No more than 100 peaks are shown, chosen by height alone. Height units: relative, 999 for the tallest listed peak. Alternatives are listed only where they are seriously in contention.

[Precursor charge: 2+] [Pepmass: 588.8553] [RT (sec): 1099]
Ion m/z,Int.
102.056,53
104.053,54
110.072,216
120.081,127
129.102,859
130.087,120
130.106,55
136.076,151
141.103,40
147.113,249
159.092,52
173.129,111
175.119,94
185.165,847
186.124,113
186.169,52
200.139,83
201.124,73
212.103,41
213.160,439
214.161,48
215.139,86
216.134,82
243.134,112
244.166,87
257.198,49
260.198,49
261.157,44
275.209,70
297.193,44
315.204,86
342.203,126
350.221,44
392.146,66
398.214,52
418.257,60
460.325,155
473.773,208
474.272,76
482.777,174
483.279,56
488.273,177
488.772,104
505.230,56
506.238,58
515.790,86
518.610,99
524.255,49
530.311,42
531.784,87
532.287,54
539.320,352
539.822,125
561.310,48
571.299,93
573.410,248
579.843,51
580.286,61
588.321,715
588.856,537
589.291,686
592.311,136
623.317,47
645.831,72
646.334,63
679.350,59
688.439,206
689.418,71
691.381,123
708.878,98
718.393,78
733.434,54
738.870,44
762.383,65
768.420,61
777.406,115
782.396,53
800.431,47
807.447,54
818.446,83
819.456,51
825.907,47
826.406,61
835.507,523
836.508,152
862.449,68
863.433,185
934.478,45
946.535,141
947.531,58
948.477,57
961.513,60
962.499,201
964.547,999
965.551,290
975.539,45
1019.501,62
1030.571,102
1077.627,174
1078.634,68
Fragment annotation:
  147.11 y1
  275.21 y2
  460.33 y4
  573.41 y5
  688.44 y6
  835.51 y7
  418.26 y7^2
  964.55 y8
  482.78 y8^2
  1077.63 y9
  539.32 y9^2
  213.16 b2
  342.20 b3
  129.10 y1-H2O
  130.09 y1-NH3
  257.20 y2-H2O
  946.54 y8-H2O
  473.77 y8-H2O^2
  530.31 y9-H2O^2
  185.17 a2
  588.86 p^2
  186.12 int. GK
  215.14 int. LE-CO
  243.13 int. LE
  392.15 int. EFD
  505.23 int. LEFD
  102.06 imm(E)
  120.08 imm(F)
  130.11 y1-H2O+i
  186.17 a2+i
  214.16 b2+i
  474.27 y8-H2O^2+i
  483.28 y8^2+i
  539.82 y9^2+i
  836.51 y7+i
  947.53 y8-H2O+i
  965.55 y8+i
  1078.63 y9+i
Ranking:
- VLEFDIGKKK [99%]
Precursor mass error: +3.9 ppm | Intensity explained: 57% | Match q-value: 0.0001 | Taxon: Methanococcus maripaludis | Residues whose order the peaks leave open: G7-K8

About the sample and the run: Organisms in this study: Nitratidesulfovibrio vulgaris str. Hildenborough and Methanococcus maripaludis S2. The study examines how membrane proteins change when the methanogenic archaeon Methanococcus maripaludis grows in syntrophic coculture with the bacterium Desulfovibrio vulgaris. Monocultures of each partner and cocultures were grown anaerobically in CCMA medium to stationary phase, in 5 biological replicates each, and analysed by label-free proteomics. The sample: treatment: monoculture; material: whole cells; medium: CCMA medium, anaerobic, 37 °C; time: stationary phase. The peptides come from proteins digested with trypsin. Instrument and fragmentation method: Orbitrap Exploris 480, HCD.